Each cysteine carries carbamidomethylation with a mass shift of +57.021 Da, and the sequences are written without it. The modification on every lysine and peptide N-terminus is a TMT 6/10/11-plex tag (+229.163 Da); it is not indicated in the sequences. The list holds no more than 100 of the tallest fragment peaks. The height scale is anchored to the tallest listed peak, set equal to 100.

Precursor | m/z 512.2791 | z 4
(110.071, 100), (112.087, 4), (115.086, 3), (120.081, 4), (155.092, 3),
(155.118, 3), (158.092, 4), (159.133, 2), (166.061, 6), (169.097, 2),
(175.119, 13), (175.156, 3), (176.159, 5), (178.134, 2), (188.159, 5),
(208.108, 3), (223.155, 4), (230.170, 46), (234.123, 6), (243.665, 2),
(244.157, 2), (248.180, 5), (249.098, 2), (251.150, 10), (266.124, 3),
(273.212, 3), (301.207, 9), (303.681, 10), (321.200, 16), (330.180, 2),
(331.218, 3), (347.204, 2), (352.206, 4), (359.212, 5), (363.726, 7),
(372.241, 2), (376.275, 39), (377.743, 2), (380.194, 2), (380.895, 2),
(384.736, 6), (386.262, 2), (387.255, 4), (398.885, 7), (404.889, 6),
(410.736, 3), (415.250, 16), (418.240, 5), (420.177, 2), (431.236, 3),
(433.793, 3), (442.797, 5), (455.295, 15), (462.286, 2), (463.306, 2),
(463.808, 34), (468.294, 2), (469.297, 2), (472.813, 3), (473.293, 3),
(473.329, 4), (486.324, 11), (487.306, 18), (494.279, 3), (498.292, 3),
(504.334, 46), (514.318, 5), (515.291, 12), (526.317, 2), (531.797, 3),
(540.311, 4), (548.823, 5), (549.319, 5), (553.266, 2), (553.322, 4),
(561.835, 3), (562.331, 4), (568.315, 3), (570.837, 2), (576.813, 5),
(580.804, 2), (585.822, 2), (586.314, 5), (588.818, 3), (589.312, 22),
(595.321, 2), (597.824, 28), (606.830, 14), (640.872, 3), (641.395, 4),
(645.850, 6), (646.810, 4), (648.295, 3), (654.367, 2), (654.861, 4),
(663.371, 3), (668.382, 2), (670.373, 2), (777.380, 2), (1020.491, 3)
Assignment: ERPRS[+79.9663]LEDLHQK
ID confidence: near certain
Modifications: phosphorylation on S5; Calculated monoisotopic mass: 2045.0825 Da; Precursor error: +2.3 ppm; Share of listed intensity explained: 46%; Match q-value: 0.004; Taxon: Homo sapiens; Residues whose order the peaks leave open: R2-R4, S5-D8
Peak annotations:
* 110.071 = Imm-H
* 112.087 = Imm-R-17
* 230.170 = whole tag
* 244.157 = y2-17^2
* 321.200 = y3^2
* 331.218 = a1
* 359.212 = b1
* 376.275 = y1
* 377.743 = y4^2
* 384.736 = b4^2
* 486.324 = y2-18
* 487.306 = y2-17
* 504.334 = y2
* 540.311 = b7-98^2
* 597.824 = b8-98^2
* 641.395 = y3
* 646.810 = b8^2
* 654.367 = b9-98^2

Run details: Derived from Homo sapiens. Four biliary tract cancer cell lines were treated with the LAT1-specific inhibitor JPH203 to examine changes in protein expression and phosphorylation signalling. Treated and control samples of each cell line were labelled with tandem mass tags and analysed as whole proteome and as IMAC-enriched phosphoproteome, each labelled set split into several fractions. Recorded for this sample: strain: KKU-213; material: biliary tract cancer cells; extract: IMAC phosphopeptide enrichment. Peptides were generated by digestion with trypsin. Measured on Q Exactive.